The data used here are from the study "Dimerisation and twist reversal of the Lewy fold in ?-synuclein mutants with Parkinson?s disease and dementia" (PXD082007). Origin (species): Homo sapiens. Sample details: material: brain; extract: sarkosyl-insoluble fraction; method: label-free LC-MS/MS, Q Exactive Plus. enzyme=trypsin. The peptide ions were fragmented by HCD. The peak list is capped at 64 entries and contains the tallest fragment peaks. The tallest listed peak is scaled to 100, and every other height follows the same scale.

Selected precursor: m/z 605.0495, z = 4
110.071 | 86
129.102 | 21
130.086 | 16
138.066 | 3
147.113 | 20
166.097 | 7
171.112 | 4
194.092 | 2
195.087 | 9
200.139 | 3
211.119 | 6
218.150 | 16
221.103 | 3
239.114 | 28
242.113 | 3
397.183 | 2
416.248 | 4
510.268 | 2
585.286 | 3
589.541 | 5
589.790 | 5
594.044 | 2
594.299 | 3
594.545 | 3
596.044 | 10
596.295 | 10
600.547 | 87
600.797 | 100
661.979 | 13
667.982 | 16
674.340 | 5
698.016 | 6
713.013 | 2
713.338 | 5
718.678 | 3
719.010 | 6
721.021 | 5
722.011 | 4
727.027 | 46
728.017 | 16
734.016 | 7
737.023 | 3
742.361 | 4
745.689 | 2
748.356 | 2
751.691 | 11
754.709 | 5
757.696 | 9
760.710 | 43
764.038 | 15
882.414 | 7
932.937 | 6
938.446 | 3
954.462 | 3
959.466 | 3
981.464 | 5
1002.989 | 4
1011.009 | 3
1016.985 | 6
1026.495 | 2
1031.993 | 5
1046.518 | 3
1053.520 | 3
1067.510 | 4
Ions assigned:
600.797 → precursor-NH3(4+)
600.547 → precursor-H2O(4+)
110.071 → immonium H
727.027 → y20(3+)
760.710 → y21(3+)
239.114 → b2
129.102 → y1-H2O
147.113 → y1
218.150 → y2
667.982 → b18(3+)
130.086 → y1-NH3
757.696 → b21(3+)
734.016 → b20(3+)
211.119 → a2
698.016 → y19(3+)
674.340 → y18(3+)
416.248 → y4
954.462 → y17(2+)
200.139 → y2-H2O
221.103 → b2-H2O
1046.518 → y19(2+)
1011.009 → y18(2+)
397.183 → b4
510.268 → b5
Top candidate: HTSALC(cam)NSC(cam)RLASARTTNPTAK
Reliability: good
Runners-up: -
Modified residues: carbamidomethylation on C6 and carbamidomethylation on C9; Calculated monoisotopic mass: 2416.1700 Da; Mass error: -0.4 ppm; Intensity explained: 72%; Bonds covered: 8 of 21; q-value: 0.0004; Taxon: Homo sapiens; Measured neutral mass: 2416.169 Da; Stretches of unproven order: C6-N18, P19-T20